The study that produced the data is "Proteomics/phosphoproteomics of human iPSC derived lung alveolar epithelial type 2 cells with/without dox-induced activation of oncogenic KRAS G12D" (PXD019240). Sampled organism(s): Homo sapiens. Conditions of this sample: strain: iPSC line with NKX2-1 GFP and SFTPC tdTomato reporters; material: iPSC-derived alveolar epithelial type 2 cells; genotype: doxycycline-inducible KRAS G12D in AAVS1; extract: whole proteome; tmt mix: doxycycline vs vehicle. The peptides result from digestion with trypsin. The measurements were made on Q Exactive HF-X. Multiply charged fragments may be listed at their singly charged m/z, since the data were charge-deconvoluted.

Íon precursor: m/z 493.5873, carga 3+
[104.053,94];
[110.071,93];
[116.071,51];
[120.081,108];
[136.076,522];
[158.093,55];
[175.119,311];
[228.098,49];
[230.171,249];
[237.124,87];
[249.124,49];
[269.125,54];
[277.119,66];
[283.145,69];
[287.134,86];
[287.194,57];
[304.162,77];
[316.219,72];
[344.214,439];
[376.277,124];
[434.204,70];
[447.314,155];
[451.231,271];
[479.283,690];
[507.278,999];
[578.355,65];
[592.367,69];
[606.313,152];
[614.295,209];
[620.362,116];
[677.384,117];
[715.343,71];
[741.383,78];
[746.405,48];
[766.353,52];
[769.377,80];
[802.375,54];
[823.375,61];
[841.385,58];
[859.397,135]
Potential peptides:
  [TMT6plex]-GGYIGSTYFER [0.99]
Molecular formula: C65[13C]4H100N15[15N]O20 | Theoretical neutral mass: 1477.7404 Da | Precursor error: -0.2 ppm | Explained intensity: 80% | Organism: Homo sapiens | Precursor neutral mass: 1477.740 Da
What each peak is:
120.081: F immonium
136.076: Y immonium
158.093: y1-NH3
175.119: y1
230.171: intact tag
249.124: internal FE-CO
277.119: internal FE
287.134: y2-NH3
287.194: b1
304.162: y2
316.219: a2
344.214: b2
434.204: y3-NH3
451.231: y3
479.283: a3
507.278: b3
592.367: a4
614.295: y4
620.362: b4
677.384: b5
715.343: y5
746.405: b6-H2O
802.375: y6
841.385: y7-H2O
859.397: y7